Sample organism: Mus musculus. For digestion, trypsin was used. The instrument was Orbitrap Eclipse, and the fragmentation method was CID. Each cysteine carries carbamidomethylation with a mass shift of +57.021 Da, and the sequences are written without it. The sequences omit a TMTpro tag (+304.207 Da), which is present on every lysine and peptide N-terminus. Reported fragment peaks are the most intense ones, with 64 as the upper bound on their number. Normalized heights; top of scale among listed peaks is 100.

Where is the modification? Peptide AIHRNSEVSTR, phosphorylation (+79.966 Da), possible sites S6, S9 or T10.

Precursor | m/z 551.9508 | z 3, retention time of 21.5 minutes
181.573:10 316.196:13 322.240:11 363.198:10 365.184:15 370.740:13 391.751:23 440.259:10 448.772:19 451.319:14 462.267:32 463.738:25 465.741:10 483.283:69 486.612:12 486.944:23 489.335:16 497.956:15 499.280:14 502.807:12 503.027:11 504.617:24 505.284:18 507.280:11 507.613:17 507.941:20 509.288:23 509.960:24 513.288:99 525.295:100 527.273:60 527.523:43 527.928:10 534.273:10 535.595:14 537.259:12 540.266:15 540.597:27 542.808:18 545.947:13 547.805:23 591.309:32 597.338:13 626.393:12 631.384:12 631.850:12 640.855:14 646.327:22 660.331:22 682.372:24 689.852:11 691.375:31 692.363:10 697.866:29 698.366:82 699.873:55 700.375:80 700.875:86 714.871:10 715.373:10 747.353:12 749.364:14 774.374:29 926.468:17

Modified at S6: AIHRNS(+79.97)EVSTR. When tested against y4 at 462.267, y5 at 591.309 and b8++ at 646.327, the placement at S6 holds and the placement at S9 does not. Localization to S6 is in line with y4 at 462.267, y5 at 591.309 and b8++ at 646.327; localization to T10 is not.

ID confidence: 99%
Interpreted peaks:
mz,ion
363.198,y3
391.751,b4++
440.259,b5-NH3++
448.772,b5++
462.267,y4
465.741,y8-H3PO4++
483.283,b6-H3PO4++
489.335,b2
534.273,y9-H3PO4++
545.947,prec-H2O+++
547.805,b7-H3PO4++
591.309,y5
597.338,b8-H3PO4++
626.393,b3
640.855,b9-H3PO4++
646.327,b8++
660.331,y6-H3PO4
691.375,b10-H3PO4++
774.374,y7-H3PO4